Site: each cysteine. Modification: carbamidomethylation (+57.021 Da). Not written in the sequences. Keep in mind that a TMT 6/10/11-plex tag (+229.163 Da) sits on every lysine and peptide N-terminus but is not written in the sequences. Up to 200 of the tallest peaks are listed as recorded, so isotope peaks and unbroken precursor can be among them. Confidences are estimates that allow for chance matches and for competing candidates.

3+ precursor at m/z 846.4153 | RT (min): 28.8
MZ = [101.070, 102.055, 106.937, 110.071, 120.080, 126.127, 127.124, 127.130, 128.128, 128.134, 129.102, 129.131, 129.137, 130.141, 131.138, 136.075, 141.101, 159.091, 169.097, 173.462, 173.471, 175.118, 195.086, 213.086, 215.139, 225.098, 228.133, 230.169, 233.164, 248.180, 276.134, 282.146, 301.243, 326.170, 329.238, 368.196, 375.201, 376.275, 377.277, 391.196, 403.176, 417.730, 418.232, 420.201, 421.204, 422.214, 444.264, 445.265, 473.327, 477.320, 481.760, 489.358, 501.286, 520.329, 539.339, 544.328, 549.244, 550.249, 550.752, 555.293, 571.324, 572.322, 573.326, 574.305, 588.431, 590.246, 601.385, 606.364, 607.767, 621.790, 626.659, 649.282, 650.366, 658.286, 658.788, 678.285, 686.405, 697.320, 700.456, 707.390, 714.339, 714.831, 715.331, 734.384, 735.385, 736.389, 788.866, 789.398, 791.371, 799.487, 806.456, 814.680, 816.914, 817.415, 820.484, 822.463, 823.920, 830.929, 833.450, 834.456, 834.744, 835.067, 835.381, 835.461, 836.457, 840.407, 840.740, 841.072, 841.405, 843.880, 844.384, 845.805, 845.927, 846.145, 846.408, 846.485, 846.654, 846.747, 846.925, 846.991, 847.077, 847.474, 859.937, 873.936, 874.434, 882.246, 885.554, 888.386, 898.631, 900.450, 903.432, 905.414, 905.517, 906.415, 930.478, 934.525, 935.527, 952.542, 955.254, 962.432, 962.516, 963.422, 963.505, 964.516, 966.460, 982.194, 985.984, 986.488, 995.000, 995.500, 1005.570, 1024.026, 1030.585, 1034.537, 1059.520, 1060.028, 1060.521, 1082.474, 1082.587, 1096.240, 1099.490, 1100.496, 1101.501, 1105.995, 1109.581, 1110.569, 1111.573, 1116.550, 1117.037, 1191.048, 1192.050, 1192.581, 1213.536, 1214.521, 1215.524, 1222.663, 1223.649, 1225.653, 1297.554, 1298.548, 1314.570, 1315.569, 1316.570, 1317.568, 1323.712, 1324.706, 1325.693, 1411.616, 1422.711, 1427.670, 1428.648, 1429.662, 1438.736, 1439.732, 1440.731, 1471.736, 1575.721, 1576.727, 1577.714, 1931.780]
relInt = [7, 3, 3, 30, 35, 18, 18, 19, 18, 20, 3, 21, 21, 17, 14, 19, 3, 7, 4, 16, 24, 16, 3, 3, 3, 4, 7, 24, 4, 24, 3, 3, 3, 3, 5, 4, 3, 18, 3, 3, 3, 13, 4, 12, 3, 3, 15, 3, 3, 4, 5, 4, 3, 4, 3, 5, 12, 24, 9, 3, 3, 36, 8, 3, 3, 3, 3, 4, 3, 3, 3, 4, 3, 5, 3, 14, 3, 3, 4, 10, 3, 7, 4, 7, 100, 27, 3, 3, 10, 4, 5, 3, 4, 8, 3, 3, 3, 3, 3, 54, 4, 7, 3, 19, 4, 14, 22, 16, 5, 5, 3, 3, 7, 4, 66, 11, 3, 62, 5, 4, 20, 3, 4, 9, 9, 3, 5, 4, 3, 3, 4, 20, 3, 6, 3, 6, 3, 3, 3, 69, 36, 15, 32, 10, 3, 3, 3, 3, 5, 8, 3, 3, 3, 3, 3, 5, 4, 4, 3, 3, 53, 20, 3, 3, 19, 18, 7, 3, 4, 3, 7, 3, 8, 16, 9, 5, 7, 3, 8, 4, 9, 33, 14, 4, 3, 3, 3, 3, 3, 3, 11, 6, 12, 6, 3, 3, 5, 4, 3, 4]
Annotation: 735.385 = b5 | 962.432 = y8 | 846.408 = p+++ | 846.747 = p+++ 13C | 834.456 = b6 | 1099.490 = y9 | 572.322 = b4 | 962.516 = b7 | 120.080 = imm F | 1315.569 = y11 | 110.071 = imm H | 736.389 = b5 13C | 550.249 = y9++ | 230.169 = tag ion | 840.740 = p-H2O+++ 13C | 129.137 = tag reporter | 129.131 = tag reporter | 847.077 = p+++ 13C2 | 905.414 = y7 | 128.134 = tag reporter | 1100.496 = y9 13C | 127.130 = tag reporter | 136.075 = imm Y | 1109.581 = b8 | 127.124 = tag reporter | 126.127 = tag reporter | 128.128 = tag reporter | 130.141 = tag reporter | 841.072 = p-H2O+++ 13C2 | 1214.521 = y10 | 175.118 = y1 | 444.264 = b2 | 1316.570 = y11 13C | 840.407 = p-H2O+++ | 678.285 = y5 | 131.138 = tag reporter | 420.201 = y3 | 549.244 = y4 | 1438.736 = b11 | 1428.648 = y12 | 707.390 = a5 | 791.371 = y6 | 1215.524 = y10 13C | 874.434 = b14++ 13C | 550.752 = y9++ 13C | 873.936 = b14++ | 817.415 = b13++ 13C | 573.326 = b4 13C | 1297.554 = y11-H2O | 995.500 = b16++ 13C | 714.831 = y12++ | 101.070 = imm Q | 228.133 = internal VQ | 1429.662 = y12 13C | 1439.732 = b11 13C | 906.415 = y7 13C | 806.456 = a6 | 1575.721 = y13 | 841.405 = p-H2O+++ 13C3 | 1222.663 = b9 | 544.328 = a4 | 995.000 = b16++ | 658.286 = y11++ | 843.880 = y14-NH3++ | 329.238 = b1 | 1060.028 = b17++ 13C | 649.282 = y11-H2O++ | 816.914 = b13++ | 1298.548 = y11-H2O 13C | 1576.727 = y13 13C | 715.331 = y12++ 13C | 888.386 = y7-NH3 | 1060.521 = b17++ 13C2 | 1082.474 = y9-NH3 | 1317.568 = y11 13C2 | 658.788 = y11++ 13C | 102.055 = imm E | 1323.712 = b10 | 1324.706 = b10 13C | 501.286 = b3 | 301.243 = a1 | 986.488 = b16-H2O++ 13C | 215.139 = internal LT | 195.086 = internal HG | 445.265 = b2 13C | 391.196 = internal YVQ | 1411.616 = y12-NH3 | 607.767 = y10++ | 930.478 = b15++ | 1101.501 = y9 13C2 | 421.204 = y3 13C | 403.176 = y3-NH3 | 1440.731 = b11 13C2 | 844.384 = y14-NH3++ 13C | 1116.550 = b18++ | 422.214 = internal HGNL | 1059.520 = b17++ | 276.134 = internal QF | 375.201 = internal VQF | 985.984 = b16-H2O++
Ranked matches:
#1 VDGAYVQFLTN[+0.9840]HGNLEENMR, probability 0.99
Modified residues: deamidation on N11
Elemental formula: C107[13C]4H170N29[15N]O36S
Theoretical neutral mass: 2536.2219 Da
Intensity explained: 72%
Cleavages seen: 19 of 19
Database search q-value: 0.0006
From protein: 60S ribosomal protein L10-like protein (CTHT_0063830, G0SEI1)
Neutral mass: 2536.224 Da

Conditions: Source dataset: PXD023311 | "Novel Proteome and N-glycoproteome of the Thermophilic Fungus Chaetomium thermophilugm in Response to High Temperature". Species sampled: Thermochaetoides thermophila. Recorded for this sample: strain: CGMCC 3.17990; material: mycelium; medium: CCM medium; time: 3 days growth; temperature: 30, 50 and 55 °C mixed in one TMT set; fraction: 14. Enzymatic digestion was performed using trypsin. Instrument used: Q Exactive Plus. Fragmentation used: HCD.